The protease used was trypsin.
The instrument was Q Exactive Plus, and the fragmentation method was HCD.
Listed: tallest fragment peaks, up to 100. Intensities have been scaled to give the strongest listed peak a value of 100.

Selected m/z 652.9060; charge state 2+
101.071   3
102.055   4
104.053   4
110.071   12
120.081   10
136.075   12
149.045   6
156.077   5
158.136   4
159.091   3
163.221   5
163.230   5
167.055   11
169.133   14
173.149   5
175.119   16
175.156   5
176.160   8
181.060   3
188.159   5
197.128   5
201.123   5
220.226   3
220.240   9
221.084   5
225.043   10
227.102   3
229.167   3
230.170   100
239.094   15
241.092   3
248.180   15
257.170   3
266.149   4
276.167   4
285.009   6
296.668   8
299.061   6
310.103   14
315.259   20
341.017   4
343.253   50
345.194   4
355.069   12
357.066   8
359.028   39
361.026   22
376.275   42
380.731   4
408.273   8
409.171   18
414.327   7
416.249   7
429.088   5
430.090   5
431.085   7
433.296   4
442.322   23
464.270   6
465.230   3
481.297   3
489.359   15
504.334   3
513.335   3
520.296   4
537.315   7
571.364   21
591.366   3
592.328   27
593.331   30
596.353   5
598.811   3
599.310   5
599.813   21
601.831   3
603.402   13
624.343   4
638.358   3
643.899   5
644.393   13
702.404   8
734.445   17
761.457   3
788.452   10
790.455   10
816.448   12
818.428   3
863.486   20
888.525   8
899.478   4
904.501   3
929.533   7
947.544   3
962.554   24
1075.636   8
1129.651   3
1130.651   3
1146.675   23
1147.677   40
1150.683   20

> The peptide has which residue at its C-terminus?
It is lysine (K).

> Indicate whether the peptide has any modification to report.
Yes. To be listed: a TMT 6/10/11-plex tag on the N-terminus and a TMT 6/10/11-plex tag on K7.

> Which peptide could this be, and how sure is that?
(tmt)-LVEMNLK(tmt), 99%

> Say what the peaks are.
ion	m/z
y1	376.28
y2	489.36
y3	603.40
y4	734.45
y5	863.49
y6	962.55
b1	343.25
b2	442.32
b3	571.36
b4	702.40
b5	816.45
b6	929.53
a1	315.26
a2	414.33
a5	788.45
p-H2O²⁺	643.90
p-NH3²⁺	644.39
E immonium	102.06
M immonium	104.05
intact tag	230.17

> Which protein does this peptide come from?
Tetratricopeptide repeat protein (E8L03_04855, A0ABX6NCG9), residues 259 to 265; it is shared, with other genes numbering 1.

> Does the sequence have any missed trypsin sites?
None were missed.

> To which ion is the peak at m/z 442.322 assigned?
What appears at m/z 442.322 is b2, namely the first 2 residues (LV), charge 1+.